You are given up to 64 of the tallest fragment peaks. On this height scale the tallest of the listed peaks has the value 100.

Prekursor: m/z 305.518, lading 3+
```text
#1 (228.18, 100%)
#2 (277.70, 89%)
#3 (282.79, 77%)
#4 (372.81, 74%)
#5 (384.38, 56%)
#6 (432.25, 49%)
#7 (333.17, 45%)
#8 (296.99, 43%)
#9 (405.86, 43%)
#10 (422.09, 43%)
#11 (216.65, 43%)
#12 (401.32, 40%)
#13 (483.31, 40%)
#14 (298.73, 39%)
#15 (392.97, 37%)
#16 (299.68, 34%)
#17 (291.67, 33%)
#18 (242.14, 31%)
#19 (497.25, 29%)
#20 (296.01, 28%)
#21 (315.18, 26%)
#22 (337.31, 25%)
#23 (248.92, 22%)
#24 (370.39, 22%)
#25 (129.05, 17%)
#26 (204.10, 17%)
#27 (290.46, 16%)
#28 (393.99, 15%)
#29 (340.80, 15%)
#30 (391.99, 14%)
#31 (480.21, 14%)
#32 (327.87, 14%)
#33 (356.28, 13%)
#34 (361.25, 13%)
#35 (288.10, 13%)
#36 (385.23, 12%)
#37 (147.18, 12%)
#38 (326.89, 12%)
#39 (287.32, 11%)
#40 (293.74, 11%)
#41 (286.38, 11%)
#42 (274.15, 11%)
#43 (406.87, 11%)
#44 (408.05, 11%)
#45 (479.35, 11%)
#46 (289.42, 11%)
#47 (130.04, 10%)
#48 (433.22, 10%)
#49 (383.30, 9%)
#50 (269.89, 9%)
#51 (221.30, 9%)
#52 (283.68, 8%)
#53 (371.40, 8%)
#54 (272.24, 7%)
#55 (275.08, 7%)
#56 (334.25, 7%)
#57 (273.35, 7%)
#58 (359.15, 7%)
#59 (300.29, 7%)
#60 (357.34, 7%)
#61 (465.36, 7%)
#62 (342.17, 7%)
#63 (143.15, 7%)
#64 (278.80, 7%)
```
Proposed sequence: IQQLERK
Estimated confidence: 0.40
Alternative assignments: VKALADAAR (prob. 0.15); anything else (prob. 0.45)
More than one peptide fits the precursor and some of the fragments.
Interpreted peaks (top candidate): [(147.18, "y1"), (432.25, "y3"), (337.31, "y5++"), (401.32, "y6++"), (483.31, "b4"), (465.36, "b4-H2O"), (342.17, "a3"), (242.14, "b2 or b4++"), (433.22, "y3 isotope")]

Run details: In terms of species, the sample is from Bacillus subtilis subsp. subtilis str. 168. It compares small protein enrichment on small-pore solid phase material, alternative proteases to trypsin (Lys-C, Arg-C, chymotrypsin) and a proteogenomic search database, and applies the protocol to cells grown under 14 conditions. Recorded for this sample: strain: 168 trp+; material: cells (intracellular proteins); extract: Lys-C digest; method: LTQ Orbitrap Elite, CID. The sample was digested using trypsin. Peptide fragmentation: CID. MS2 resolution: low (0.5 m/z tolerance).